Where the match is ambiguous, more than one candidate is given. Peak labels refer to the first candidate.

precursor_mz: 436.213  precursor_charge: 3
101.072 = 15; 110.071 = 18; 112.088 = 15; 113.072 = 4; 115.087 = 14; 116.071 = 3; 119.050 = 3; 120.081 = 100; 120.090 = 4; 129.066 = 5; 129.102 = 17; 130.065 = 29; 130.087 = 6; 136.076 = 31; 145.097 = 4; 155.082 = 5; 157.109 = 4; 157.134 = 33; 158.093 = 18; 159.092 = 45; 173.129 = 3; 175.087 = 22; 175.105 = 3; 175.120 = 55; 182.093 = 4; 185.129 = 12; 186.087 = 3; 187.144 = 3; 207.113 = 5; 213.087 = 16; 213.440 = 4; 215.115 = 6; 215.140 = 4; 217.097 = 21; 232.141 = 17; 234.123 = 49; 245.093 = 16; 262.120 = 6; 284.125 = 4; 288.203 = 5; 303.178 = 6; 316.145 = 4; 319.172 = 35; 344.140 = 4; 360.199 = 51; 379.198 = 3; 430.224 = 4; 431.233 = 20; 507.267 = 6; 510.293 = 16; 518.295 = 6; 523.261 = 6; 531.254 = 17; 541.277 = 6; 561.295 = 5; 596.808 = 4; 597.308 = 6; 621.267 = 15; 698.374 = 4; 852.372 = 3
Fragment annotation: y(1) 175.120, y(3) 319.172, y(5) 531.254, y(8)++ 430.224, y(9)++ 523.261, b(2) 262.120, y(1)-H2O 157.109, y(1)-NH3 158.093, b(2)-NH3 245.093, a(2) 234.123, PD internal 213.087, immonium R-NH3 112.088, immonium F 120.081, immonium W 159.092
Match: NFWTARPDGSR [0.98]
PTMs: none
Molecular formula: C57H83N19O17
Bonds covered: 5 of 10
Order not fixed by the main ion series: N1-F2, T4-R6, P7-D8, G9-S10

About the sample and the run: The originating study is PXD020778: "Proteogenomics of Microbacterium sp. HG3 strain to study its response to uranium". The origin of the sample is Microbacterium sp. Sample conditions: strain: HG3. Peptides were produced with trypsin as the protease. The peptides were measured on Q Exactive HF.